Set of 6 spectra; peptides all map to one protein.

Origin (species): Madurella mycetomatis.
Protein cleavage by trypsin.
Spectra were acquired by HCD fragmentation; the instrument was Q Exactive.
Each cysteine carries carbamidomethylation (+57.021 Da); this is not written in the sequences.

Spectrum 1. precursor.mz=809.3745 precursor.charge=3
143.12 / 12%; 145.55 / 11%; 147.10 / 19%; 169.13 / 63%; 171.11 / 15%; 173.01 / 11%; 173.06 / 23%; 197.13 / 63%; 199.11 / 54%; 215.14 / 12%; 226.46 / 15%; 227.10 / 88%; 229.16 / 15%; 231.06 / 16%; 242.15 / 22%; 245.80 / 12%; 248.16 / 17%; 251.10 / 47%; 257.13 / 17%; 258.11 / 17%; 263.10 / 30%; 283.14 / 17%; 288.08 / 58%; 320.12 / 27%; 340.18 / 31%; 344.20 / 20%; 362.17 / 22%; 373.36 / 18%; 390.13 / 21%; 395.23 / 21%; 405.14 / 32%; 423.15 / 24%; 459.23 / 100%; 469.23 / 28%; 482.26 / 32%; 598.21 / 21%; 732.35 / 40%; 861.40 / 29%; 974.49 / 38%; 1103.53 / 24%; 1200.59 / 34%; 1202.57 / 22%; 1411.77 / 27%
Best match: GDDYFPVFDVAPEIESYSFTK (99%)
Ion assignments:
b2+	173.06
y2+	248.16
b3+	288.08
PEI internal	340.18
FPV internal	344.20
VFD internal	362.17
y3+	395.23
PVFD internal	459.23
PEIE internal	469.23
y4+	482.26
b5+	598.21
y6+	732.35
y7+	861.40
y8+	974.49
y9+	1103.53
y10+	1200.59

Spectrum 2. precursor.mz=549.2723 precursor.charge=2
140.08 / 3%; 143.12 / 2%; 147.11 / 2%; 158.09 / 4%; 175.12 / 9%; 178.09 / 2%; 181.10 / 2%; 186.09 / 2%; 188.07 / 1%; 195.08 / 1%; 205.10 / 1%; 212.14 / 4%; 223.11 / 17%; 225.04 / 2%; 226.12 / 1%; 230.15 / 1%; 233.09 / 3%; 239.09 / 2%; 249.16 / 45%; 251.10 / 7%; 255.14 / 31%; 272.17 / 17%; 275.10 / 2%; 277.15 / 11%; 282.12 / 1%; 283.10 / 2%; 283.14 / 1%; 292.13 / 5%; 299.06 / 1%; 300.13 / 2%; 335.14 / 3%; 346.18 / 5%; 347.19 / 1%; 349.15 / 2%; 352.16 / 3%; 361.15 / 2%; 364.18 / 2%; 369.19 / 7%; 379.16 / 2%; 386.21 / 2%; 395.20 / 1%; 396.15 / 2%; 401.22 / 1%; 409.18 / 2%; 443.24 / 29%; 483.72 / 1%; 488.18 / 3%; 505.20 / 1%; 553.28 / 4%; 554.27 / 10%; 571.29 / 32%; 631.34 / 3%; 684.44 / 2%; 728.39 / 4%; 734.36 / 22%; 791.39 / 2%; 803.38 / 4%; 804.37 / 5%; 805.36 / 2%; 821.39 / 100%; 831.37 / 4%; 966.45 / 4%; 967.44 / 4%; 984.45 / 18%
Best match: LYSYQGNPR (99%)
Ion assignments:
y1-NH3+	158.09
y1+	175.12
QG internal	186.09
YS-CO internal	223.11
YS-H2O internal	233.09
a2+	249.16
YS internal	251.10
y2-NH3+	255.14
y2+	272.17
b2+	277.15
YQ internal	292.13
QGN internal	300.13
b3-H2O+	346.18
YQG internal	349.15
SYQ-H2O internal	361.15
b3+	364.18
y3-NH3+	369.19
SYQ internal	379.16
y3+	386.21
y4+	443.24
y8-H2O++	483.72
y5-NH3+	554.27
y5+	571.29
y6+	734.36
y7-H2O+	803.38
y7+	821.39
y8-H2O+	966.45
y8+	984.45

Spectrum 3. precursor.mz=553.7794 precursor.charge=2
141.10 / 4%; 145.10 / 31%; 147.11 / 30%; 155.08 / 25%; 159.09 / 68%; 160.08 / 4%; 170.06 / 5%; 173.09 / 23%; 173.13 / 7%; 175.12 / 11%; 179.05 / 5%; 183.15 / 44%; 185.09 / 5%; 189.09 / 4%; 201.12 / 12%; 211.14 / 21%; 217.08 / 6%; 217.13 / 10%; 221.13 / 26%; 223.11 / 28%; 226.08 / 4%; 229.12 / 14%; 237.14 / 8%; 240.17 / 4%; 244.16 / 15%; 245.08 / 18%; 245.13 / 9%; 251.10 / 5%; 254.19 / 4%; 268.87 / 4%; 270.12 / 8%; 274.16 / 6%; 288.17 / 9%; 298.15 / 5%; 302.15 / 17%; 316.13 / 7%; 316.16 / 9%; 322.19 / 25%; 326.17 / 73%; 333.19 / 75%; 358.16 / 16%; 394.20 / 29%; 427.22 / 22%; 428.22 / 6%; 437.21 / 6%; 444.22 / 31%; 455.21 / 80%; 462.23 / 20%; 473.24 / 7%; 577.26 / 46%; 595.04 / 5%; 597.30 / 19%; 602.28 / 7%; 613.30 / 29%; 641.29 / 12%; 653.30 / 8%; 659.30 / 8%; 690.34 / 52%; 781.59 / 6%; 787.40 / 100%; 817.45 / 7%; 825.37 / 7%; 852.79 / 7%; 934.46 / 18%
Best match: ATFPLDEWK (99%)
Ion assignments:
a2+	145.10
y1+	147.11
b2-H2O+	155.08
immonium W	159.09
b2+	173.09
PL-CO internal	183.15
LD-CO internal	201.12
PL internal	211.14
DE-CO internal	217.08
FP-CO internal	217.13
LD internal	229.12
DE internal	245.08
FP internal	245.13
b3-H2O+	302.15
EW internal	316.13
y2-NH3+	316.16
PLD internal	326.17
y2+	333.19
LDE internal	358.16
y6++	394.20
y3-H2O+	444.22
PLDE internal	455.21
y3+	462.23
FPLD internal	473.24
y4+	577.26
PLDEW internal	641.29
y5+	690.34
y6+	787.40
y7+	934.46

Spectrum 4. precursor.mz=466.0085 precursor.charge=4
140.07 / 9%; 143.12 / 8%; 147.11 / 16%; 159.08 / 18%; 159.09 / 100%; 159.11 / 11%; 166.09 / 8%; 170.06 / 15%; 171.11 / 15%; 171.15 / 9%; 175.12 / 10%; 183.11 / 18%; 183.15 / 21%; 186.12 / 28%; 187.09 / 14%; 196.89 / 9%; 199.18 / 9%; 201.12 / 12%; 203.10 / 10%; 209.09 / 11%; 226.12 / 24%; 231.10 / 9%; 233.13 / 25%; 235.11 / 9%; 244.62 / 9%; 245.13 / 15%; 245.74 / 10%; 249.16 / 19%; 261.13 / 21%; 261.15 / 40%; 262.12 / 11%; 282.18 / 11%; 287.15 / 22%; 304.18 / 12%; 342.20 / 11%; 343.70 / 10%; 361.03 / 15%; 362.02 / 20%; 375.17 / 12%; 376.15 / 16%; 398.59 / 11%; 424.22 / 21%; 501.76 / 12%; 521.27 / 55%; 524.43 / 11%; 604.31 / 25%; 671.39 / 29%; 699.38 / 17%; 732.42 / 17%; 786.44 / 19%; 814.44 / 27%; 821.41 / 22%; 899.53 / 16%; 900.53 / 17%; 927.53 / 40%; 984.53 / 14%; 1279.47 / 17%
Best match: LGGWFRPLLGKDPYNK (99%)
Ion assignments:
a2+	143.12
y1+	147.11
immonium W	159.09
b2+	171.11
y2+	261.15
PYN internal	375.17
DPY internal	376.15
y3+	424.22
y4+	521.27
b6-H2O+	699.38
a7+	786.44
b7+	814.44
y7+	821.41

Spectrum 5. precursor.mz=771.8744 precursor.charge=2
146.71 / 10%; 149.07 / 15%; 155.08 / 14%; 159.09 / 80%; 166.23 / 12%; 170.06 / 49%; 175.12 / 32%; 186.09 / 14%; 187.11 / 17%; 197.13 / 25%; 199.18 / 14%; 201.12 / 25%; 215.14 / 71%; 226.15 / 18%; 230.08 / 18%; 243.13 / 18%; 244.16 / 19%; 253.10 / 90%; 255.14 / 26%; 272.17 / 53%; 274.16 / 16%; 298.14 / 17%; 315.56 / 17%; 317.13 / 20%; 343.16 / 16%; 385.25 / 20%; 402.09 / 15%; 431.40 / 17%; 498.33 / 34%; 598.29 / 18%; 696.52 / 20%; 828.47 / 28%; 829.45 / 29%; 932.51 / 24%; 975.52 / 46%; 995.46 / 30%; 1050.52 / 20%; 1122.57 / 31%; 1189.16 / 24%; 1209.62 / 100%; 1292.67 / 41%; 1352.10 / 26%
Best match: WM[+15.9949]SFFNSELLPR (99%)
Ion assignments:
immonium W	159.09
y1+	175.12
y2-NH3+	255.14
y2+	272.17
y3+	385.25
y4+	498.33
y8+	975.52
y10+	1209.62
y11-CH4SO+	1292.67

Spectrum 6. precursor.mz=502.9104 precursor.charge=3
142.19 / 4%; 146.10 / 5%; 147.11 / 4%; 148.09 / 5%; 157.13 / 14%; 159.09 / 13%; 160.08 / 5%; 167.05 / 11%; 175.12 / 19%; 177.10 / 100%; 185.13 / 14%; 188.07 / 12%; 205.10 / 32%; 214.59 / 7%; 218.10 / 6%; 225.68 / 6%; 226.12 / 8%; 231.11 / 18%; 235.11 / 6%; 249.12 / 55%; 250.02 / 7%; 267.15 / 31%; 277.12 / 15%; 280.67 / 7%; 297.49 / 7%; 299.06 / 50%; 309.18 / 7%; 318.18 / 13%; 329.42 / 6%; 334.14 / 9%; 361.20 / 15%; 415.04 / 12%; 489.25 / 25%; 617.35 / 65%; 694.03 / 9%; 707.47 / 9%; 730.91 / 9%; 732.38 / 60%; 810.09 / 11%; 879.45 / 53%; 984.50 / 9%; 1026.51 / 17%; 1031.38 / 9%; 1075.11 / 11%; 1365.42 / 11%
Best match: GFEFFFDKQWR (99%)
Ion assignments:
immonium W	159.09
y1+	175.12
a2+	177.10
b2+	205.10
FE-CO internal	249.12
FE internal	277.12
y4++	309.18
b3+	334.14
y2+	361.20
y3+	489.25
y4+	617.35
y5+	732.38
y6+	879.45
y7+	1026.51

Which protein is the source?
Elongation factor 1-gamma 1 (MMYC01_204766, A0A175W7C5).

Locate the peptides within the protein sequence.
LYSYQGNPR (6-14), WMSFFNSELLPR (96-107), LGGWFRPLLGKDPYNK (108-123), GFEFFFDKQWR (169-179), ATFPLDEWK (257-265), GDDYFPVFDVAPEIESYSFTK (349-369).

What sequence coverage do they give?
The peptides include 78 of the 407 residues of the protein (19%).